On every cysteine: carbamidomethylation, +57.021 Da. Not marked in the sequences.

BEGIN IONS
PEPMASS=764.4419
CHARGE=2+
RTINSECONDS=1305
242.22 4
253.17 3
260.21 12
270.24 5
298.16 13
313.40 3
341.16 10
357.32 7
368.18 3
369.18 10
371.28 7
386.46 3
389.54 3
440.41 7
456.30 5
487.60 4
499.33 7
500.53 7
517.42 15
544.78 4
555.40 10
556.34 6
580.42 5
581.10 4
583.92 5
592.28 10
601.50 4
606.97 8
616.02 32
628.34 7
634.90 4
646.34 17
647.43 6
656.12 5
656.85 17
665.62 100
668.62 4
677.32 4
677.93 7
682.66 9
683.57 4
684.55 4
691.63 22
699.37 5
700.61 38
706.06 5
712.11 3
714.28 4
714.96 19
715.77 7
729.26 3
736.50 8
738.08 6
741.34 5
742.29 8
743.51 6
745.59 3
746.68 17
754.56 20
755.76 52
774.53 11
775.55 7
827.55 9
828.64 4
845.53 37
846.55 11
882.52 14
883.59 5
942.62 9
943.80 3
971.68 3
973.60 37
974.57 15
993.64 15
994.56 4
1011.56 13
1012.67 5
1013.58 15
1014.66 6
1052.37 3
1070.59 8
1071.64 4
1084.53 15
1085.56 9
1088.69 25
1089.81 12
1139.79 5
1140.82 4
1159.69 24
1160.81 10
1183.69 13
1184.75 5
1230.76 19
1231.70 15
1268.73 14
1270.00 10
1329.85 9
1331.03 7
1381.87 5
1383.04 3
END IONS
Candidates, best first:
  VVVAADKAKEQELK	0.99
Mods: none
Molecular formula: C67H118N18O22
Intensity explained: 67%
Bond coverage: 13 of 13
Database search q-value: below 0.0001
From protein: Titin (Ttn, A2ASS6)
Position in protein: 478-491
Protein's organism: Mus musculus
Order taken from the database: none
Fragment matches:
y12++: 665.62
precursor-H2O++: 755.76
y7: 845.53
y8: 973.60
y11++: 616.02
y9: 1088.69
y10: 1159.69
b13++: 691.63
b8: 754.56
y13++: 714.96
y11: 1230.76
y5: 646.34
y11 isotope: 1231.70
y8 isotope: 974.57
b10-H2O: 993.64
y4: 517.42
b12: 1268.73
b9: 882.52
b10: 1011.56
b3: 298.16
y9 isotope: 1089.81
y2: 260.21
y6: 774.53
y7 isotope: 846.55
y10 isotope: 1160.81
b6: 555.40
b4: 369.18
y12: 1329.85
y7-H2O: 827.55
b8-H2O: 736.50
y9-H2O: 1070.59
b5: 440.41
y4-H2O: 499.33
y5-H2O: 628.34
y12 isotope: 1331.03
y3-H2O: 371.28
y6 isotope: 775.55
y5 isotope: 647.43
y10++: 580.42
a3: 270.24
b9 isotope: 883.59
b11: 1139.79
b10 isotope: 1012.67
b13: 1381.87
y2-H2O: 242.22
y7-H2O isotope: 828.64
b11 isotope: 1140.82
b13 isotope: 1383.04

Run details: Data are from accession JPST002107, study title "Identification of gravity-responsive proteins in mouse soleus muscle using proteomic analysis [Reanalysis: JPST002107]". In terms of species, the sample is from Mus musculus. The proteins had been digested by trypsin. The mass spectrometer used for acquisition was LTQ Orbitrap Elite. Fragment m/z values are accurate only to about 0.5.